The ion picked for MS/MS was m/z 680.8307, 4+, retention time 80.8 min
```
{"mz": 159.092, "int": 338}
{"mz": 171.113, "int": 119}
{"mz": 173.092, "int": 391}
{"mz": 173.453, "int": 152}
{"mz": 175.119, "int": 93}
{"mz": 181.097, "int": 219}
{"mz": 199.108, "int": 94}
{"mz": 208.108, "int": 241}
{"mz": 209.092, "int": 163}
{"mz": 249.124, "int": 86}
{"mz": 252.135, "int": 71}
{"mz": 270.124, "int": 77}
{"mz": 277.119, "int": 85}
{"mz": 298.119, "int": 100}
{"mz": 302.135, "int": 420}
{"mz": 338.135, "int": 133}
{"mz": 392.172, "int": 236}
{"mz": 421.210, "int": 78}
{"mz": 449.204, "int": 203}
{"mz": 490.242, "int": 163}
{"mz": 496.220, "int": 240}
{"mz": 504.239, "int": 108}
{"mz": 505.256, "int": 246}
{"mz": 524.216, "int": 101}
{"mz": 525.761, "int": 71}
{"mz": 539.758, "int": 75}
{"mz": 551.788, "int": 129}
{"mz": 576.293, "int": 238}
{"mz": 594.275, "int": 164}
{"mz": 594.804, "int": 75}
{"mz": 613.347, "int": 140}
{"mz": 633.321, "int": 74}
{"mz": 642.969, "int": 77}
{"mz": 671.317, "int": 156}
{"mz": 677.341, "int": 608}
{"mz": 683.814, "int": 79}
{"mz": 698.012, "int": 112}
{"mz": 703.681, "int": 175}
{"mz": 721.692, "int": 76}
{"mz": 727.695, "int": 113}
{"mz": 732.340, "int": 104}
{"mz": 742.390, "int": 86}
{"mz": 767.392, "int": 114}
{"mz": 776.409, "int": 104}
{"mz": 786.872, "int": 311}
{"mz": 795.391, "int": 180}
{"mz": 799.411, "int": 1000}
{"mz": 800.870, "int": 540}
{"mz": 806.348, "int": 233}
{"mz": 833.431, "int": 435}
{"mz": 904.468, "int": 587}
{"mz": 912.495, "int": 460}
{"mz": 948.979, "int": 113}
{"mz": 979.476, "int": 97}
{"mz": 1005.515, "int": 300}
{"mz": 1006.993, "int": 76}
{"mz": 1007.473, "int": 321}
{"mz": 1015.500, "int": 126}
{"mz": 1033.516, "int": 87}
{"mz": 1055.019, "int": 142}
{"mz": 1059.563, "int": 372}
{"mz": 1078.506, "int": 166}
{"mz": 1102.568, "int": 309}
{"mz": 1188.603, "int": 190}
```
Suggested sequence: QPEWAPDFGERAPHPTAGVTAIGC[Carbamidomethyl]R
How sure: confident, 99%
Elemental formula: C119H178N36O36S
Calculated monoisotopic mass: 2719.2925 Da
Precursor error: +0.4 ppm
Intensity explained: 48%
Backbone bonds with an ion: 12 of 24
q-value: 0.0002
Protein: glutamate formimidoyltransferase (ftcD, D5RBK0)
Location: 155-179
Neutral mass: 2719.294 Da
Peak labels:
mz,ion
175.119,y1 +R
392.172,y3 +GC[Carbamidomethyl]
505.256,y4 +I
576.293,y5 +A
677.341,y6 +T
776.409,y7 +V
833.431,y8 +G
904.468,y9 +A
1005.515,y10 +T
1102.568,y11 +P
551.788,y11(2+)
948.979,y18(2+)
1055.019,y20(2+) +PD
703.681,y20(3+)
208.108,b2-H2O
209.092,b2-NH3
338.135,b3-NH3
524.216,b4-NH3
806.348,b7-H2O
683.814,b12-H2O(2+)
732.340,b13-H2O(2+)
800.870,b14-H2O(2+)
171.113,int. IG
181.097,int. PT-H2O
199.108,int. PT
490.242,int. FGER
159.092,imm W
Further peaks fit a co-eluting peptide: TAEFIGEYFRK/2 at m/z 680.85, with b2 173.092, b3 302.135, b4 449.204, y4 613.347, y5 742.390, y6 799.411, y7 912.495, y8 1059.563, y9 1188.603

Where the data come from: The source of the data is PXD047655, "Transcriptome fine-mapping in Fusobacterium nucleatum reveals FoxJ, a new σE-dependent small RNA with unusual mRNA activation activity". The sample material stems from Fusobacterium nucleatum subsp. nucleatum ATCC 23726. Recorded for this sample: strain: ATCC 23726; material: cells; genome: NZ_CP028109.1. Digested with trypsin. Instrument and fragmentation method: Orbitrap Fusion, HCD.